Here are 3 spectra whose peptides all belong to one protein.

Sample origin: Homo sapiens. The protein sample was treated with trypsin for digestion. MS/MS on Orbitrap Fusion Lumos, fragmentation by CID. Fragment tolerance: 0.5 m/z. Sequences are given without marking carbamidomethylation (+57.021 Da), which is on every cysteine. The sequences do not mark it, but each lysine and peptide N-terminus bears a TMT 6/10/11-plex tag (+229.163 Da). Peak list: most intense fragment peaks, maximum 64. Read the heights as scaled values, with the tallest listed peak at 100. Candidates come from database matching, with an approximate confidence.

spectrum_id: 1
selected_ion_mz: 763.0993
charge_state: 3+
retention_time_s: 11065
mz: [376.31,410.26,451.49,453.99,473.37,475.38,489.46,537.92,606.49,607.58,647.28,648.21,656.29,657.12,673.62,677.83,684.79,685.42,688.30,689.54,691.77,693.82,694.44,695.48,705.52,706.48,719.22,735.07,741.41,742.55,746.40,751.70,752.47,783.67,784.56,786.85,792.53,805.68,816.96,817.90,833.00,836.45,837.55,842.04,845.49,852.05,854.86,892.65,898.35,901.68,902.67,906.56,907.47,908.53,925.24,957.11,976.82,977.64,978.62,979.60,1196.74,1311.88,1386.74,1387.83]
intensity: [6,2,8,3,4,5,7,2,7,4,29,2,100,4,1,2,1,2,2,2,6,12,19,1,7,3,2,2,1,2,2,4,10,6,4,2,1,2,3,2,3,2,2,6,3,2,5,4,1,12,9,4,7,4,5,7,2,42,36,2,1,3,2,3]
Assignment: AEISEFAPPNTPVVMVK, 0.99
Fragment annotation: 376.31 is y1; 475.38 is y2; 606.49 is y3; 705.52 is y4; 901.68 is y6; 451.49 is y6²⁺; 656.29 is y10²⁺; 906.56 is b6; 977.64 is b7; 1386.74 is b11; 693.82 is b11²⁺; 647.28 is y10-H2O²⁺ or y10-NH3²⁺; 706.48 is y4 iso1

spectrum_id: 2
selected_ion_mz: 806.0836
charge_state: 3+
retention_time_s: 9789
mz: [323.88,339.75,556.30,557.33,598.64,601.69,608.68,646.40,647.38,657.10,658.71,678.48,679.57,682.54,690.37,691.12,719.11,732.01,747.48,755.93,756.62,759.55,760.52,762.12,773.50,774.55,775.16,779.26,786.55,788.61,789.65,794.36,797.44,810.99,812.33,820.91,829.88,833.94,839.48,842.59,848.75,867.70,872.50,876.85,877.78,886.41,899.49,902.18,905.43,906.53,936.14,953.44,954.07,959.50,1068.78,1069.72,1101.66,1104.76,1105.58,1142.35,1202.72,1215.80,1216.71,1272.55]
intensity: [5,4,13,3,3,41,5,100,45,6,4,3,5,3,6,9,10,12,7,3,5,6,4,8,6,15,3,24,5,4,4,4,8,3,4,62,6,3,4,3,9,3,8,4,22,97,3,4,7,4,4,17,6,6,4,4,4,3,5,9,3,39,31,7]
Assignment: VSLEDVNDNPPTFIPPNYR, 0.99
Fragment annotation: 646.40 is y5; 759.55 is y6; 1104.76 is y9; 601.69 is y10²⁺; 773.50 is b5; 872.50 is b6; 1101.66 is b8; 1215.80 is b9; 657.10 is b10²⁺; 755.93 is b12²⁺; 886.41 is b14²⁺; 647.38 is y5 iso1; 1216.71 is b9 iso1

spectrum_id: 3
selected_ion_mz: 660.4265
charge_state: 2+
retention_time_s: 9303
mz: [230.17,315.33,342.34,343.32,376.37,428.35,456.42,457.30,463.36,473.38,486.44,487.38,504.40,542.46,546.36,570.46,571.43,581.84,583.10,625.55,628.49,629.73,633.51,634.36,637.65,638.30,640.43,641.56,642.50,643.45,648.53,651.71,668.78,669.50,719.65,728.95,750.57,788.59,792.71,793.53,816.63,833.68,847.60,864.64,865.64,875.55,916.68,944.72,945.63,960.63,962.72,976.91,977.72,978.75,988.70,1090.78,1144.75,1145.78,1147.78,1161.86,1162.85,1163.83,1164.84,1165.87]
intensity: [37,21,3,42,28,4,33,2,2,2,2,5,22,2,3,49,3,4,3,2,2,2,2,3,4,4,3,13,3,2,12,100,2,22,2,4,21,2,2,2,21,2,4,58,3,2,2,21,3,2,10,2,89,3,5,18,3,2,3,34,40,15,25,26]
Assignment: ILNVFQK, 0.99
Fragment annotation: 376.37 is y1; 504.40 is y2; 750.57 is y4; 864.64 is y5; 977.72 is y6; 343.32 is b1; 456.42 is b2; 570.46 is b3; 669.50 is b4; 816.63 is b5; 944.72 is b6; 486.44 is y2-H2O; 487.38 is y2-NH3; 633.51 is y3-H2O; 847.60 is y5-NH3; 960.63 is y6-NH3; 315.33 is a1; 428.35 is a2; 542.46 is a3; 641.56 is a4; 788.59 is a5; 916.68 is a6; 651.71 is p-H2O²⁺; 457.30 is b2 iso1; 571.43 is b3 iso1; 865.64 is y5 iso1; 945.63 is b6 iso1; 978.75 is y6 iso1

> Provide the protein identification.
Protocadherin Fat 1 (FAT1, Q14517).